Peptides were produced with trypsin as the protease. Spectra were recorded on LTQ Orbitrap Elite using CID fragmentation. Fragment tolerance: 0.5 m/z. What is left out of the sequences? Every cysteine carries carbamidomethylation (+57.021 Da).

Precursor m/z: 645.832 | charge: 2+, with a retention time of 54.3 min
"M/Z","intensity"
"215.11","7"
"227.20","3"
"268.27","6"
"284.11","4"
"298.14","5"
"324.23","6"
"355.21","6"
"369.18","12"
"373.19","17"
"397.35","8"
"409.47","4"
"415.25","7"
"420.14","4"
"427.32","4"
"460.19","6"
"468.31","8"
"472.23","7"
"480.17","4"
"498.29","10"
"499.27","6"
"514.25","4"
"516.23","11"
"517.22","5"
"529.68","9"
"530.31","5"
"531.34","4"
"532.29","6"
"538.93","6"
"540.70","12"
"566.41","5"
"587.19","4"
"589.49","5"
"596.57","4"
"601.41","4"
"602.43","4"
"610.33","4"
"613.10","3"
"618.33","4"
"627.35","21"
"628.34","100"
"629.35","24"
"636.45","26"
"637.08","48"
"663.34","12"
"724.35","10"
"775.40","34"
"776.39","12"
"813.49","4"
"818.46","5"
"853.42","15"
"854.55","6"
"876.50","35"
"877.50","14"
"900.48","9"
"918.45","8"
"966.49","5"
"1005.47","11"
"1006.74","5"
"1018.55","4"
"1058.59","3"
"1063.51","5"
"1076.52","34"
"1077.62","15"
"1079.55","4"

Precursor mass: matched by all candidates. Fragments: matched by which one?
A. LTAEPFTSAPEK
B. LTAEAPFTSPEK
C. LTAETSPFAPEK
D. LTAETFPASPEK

The answer is D. Ion matches (b and y): 10 for A, 10 for B, 11 for C and 15 for D.

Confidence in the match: confident, 99%
Annotation: 373.19 [y3], 460.19 [y4], 628.34 [y6], 775.40 [y7], 876.50 [y8], 1005.47 [y9], 1076.52 [y10], 215.11 [b2], 415.25 [b4], 516.23 [b5], 663.34 [b6], 918.45 [b9], 355.21 [y3-H2O], 514.25 [y5-NH3], 610.33 [y6-H2O], 1058.59 [y10-H2O], 268.27 [b3-H2O], 397.35 [b4-H2O], 498.29 [b5-H2O], 813.49 [b8-H2O], 900.48 [b9-H2O], 637.08 [parent-H2O²⁺], 517.22 [b5 isotope], 629.35 [y6 isotope], 776.39 [y7 isotope], 877.50 [y8 isotope], 1077.62 [y10 isotope]